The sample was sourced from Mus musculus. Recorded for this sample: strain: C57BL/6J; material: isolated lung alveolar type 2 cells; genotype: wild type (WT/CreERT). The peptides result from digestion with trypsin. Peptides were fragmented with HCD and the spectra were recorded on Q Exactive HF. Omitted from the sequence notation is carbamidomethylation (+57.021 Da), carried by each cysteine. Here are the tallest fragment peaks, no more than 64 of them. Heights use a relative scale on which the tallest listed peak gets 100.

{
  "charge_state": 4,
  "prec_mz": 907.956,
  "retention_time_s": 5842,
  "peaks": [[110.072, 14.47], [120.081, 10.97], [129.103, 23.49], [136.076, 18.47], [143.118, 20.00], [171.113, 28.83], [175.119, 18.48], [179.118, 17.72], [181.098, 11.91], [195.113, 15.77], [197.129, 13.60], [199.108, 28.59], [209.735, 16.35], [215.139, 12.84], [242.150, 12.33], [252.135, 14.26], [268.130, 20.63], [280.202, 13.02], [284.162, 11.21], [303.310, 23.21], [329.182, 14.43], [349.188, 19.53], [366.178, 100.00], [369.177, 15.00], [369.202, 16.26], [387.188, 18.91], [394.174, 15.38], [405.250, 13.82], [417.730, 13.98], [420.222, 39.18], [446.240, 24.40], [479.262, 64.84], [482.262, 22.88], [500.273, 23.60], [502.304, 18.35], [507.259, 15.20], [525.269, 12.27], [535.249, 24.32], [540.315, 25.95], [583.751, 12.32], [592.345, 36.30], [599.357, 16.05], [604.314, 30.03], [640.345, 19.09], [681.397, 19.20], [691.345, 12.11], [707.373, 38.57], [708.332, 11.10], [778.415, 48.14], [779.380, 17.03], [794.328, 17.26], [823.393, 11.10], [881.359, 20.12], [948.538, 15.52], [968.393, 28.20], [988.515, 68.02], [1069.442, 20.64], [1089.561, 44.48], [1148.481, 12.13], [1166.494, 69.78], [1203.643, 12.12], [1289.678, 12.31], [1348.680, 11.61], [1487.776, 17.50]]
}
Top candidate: ELSGLPSGPSVGSGPPPPPPGPPPPPIPTSSGSDDSASR (prob. 0.90)
Theoretical neutral mass: 3627.7693 Da
Bond coverage: 10 of 38
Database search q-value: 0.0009
Source protein: Adenylyl cyclase-associated protein (Cap1, Q3U0U5)
Taxon: Mus musculus
Measured neutral mass: 3627.795 Da
Marked peaks:
  1166.494 y12
  420.222 y4
  968.393 y10
  446.240 internal-PPPPG
  535.249 y5
  500.273 b5
  482.262 b5-18
  1069.442 y11
  268.130 y5^2+
  881.359 y9
  349.188 internal-GPPP
  387.188 b4
  175.119 y1
  502.304 internal-PPPPI
  794.328 y8
  599.357 internal-PPPPPI
  369.177 b4-18
  252.135 internal-GPP
  405.250 internal-PPPI
  215.139 a2
  583.751 y12^2+
  525.269 internal-PSGPSV
  1148.481 y12-18
  284.162 internal-PSV